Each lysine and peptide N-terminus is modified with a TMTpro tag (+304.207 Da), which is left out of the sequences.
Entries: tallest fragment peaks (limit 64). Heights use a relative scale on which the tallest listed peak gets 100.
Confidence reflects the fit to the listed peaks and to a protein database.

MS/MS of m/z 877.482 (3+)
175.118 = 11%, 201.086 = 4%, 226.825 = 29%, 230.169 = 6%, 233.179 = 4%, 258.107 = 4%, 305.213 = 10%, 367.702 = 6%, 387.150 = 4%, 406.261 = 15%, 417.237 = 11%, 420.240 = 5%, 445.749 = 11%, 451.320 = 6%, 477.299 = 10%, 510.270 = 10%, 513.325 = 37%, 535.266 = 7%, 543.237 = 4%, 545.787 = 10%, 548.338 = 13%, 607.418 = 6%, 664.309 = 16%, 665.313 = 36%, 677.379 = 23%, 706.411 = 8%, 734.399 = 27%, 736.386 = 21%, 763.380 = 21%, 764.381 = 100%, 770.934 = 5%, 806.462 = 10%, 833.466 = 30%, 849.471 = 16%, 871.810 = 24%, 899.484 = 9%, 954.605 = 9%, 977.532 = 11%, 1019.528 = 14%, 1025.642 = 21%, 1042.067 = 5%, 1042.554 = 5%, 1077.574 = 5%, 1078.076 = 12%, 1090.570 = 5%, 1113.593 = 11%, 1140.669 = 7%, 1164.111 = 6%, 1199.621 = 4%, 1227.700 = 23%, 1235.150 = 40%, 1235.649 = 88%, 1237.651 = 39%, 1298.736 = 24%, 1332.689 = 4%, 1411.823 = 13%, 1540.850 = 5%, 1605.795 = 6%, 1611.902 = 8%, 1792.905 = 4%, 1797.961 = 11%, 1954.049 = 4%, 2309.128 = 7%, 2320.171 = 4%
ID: TAAEGVGEAELASDAAYLKR [confident]
Explained intensity: 45% | Bond coverage: 16 of 19 | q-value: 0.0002 | Measured neutral mass: 2629.424 Da
Fragment assignments:
513.325  y_6²⁺
833.466  b_6
734.399  b_5
871.810  prec-NH3³⁺
1298.736  y_9
1227.700  y_8
677.379  b_4
1025.642  y_6
406.261  b_1
1019.528  b_8
548.338  b_3
1411.823  y_10
1078.076  y_18²⁺ isotope
1797.961  y_14
175.118  y_1
977.532  y_16²⁺
806.462  y_12²⁺
305.213  tag ion
477.299  b_2
899.484  y_14²⁺
954.605  y_5
1611.902  y_12
706.411  y_10²⁺
1140.669  y_7
607.418  y_2
1605.795  b_14
1090.570  b_9
1540.850  y_11
770.934  y_11²⁺
1077.574  y_18²⁺
258.107  int AEG
1332.689  b_11
1954.049  y_16
387.150  int GEAE
201.086  int AE

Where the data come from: The proteins underwent trypsin digestion. Instrument | Orbitrap Fusion Lumos.